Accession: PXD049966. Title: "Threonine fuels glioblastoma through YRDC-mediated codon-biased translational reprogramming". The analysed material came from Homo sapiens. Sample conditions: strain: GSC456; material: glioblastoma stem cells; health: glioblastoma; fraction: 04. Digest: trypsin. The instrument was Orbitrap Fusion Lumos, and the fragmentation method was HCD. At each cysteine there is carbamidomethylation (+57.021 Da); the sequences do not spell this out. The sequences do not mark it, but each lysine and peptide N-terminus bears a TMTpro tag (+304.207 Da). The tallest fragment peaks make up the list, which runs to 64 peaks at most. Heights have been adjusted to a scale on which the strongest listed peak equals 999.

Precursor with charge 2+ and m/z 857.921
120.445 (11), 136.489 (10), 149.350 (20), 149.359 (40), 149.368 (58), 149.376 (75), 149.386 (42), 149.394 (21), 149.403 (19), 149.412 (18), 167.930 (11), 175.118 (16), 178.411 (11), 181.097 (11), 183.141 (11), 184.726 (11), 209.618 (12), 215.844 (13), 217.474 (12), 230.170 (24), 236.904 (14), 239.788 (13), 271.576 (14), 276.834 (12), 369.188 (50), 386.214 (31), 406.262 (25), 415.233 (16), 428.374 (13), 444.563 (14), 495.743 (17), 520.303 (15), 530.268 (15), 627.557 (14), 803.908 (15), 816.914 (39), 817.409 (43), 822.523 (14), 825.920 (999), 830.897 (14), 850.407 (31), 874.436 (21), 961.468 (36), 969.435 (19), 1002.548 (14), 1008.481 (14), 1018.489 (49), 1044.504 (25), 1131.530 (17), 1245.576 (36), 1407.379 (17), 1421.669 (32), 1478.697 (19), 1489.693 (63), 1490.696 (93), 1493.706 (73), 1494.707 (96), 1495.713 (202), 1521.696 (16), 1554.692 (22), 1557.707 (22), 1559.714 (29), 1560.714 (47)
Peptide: TNSM[Oxidation]SSSGLGSPNR
Conf.: 90%
Chemical formula: C61[13C]7H116N20[15N]2O27S
Calculated monoisotopic mass: 1713.8277 Da
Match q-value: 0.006
Protein match: CCR4-NOT transcription complex subunit 2 (CNOT2, Q9NZN8)
Position in protein: 155-168
Species: Homo sapiens
Observed mass: 1713.827 Da
Order not shown by the fragments: S3-M4, S6-L9, G10-S11, P12-N13
Ion assignments: 175.118 = y1, 386.214 = y3, 530.268 = y5, 874.436 = y9, 961.468 = y10, 406.262 = b1, 520.303 = b2, 369.188 = y3-NH3, 1044.504 = y11-CH4SO, 1131.530 = y12-CH4SO, 1245.576 = y13-CH4SO, 825.920 = prec-CH4SO²⁺